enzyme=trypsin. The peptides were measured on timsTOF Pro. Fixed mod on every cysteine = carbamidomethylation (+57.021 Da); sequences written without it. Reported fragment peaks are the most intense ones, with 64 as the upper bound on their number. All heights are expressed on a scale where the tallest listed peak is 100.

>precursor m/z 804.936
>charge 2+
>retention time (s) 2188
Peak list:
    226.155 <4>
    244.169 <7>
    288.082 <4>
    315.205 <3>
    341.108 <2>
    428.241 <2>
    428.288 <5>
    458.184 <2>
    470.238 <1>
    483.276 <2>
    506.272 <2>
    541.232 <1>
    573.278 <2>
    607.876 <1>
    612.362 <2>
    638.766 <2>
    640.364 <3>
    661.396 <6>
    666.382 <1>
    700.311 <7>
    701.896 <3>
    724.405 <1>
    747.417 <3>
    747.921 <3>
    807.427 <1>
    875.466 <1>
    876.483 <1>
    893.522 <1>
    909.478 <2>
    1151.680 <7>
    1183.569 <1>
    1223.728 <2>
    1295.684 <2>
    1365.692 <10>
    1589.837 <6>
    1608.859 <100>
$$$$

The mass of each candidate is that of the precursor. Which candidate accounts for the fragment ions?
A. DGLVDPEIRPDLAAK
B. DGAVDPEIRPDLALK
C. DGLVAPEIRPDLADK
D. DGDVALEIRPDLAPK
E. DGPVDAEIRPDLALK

(D)

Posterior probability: 0.99
Marked peaks:
y(2)-18: 226.16
y(2): 244.17
b(3): 288.08
y(3): 315.21
y(4): 428.29
b(5): 458.18
y(6): 640.36
y(12)^2: 661.40
b(7): 700.31
y(14)^2: 747.42
y(14)^2 isotope: 747.92
y(10): 1151.68
b(13): 1365.69
parent: 1608.86